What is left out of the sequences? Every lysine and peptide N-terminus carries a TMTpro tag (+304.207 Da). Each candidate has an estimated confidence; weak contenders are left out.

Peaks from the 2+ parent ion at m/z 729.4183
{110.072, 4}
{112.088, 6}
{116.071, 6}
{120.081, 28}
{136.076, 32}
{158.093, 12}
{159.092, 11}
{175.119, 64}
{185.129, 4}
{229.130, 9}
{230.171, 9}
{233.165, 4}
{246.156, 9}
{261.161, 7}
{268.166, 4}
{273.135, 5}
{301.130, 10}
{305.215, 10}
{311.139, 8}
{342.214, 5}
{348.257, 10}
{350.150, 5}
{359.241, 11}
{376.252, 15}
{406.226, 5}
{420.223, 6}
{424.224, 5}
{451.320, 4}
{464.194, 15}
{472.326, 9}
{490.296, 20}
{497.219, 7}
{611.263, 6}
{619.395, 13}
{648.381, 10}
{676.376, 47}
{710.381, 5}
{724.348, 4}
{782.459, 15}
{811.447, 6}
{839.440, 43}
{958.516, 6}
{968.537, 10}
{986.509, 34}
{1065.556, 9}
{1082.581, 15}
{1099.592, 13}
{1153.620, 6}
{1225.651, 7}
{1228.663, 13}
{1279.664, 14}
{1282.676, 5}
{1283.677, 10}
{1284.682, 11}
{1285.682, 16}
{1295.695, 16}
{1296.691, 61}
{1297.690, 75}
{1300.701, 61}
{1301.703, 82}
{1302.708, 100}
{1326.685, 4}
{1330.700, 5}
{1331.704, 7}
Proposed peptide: ANWYFLLAR (confidence 99%)
PTMs: only the fixed ones; Intensity explained: 50%; Cleavages seen: 8 of 8; Taxon: Mus musculus; Observed mass: 1456.822 Da; Residues whose order the peaks leave open: none
Assigned peaks: 175.119 y(1)+, 246.156 y(2)+, 359.241 y(3)+, 472.326 y(4)+, 619.395 y(5)+, 782.459 y(6)+, 968.537 y(7)+, 1082.581 y(8)+, 376.252 b(1)+, 490.296 b(2)+, 676.376 b(3)+, 839.440 b(4)+, 986.509 b(5)+, 1099.592 b(6)+, 158.093 y(1)-NH3+, 229.130 y(2)-NH3+, 342.214 y(3)-NH3+, 1065.556 y(8)-NH3+, 348.257 a(1)+, 648.381 a(3)+, 811.447 a(4)+, 958.516 a(5)+, 185.129 internal LA, 233.165 internal FL-CO, 261.161 internal FL, 273.135 internal NW-CO, 301.130 internal NW, 311.139 internal YF, 350.150 internal WY, 424.224 internal YFL, 464.194 internal NWY, 497.219 internal WYF, 611.263 internal NWYF, 112.088 imm(R-NH3), 120.081 imm(F), 136.076 imm(Y), 159.092 imm(W), 305.215 cleaved tag

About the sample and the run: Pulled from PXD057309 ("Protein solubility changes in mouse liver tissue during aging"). Species sampled: Mus musculus. Experimental condition: run type: fraction series; material: liver; fraction: 22. Protease: trypsin. Fragment spectra were generated by HCD and measured on Orbitrap Exploris 480.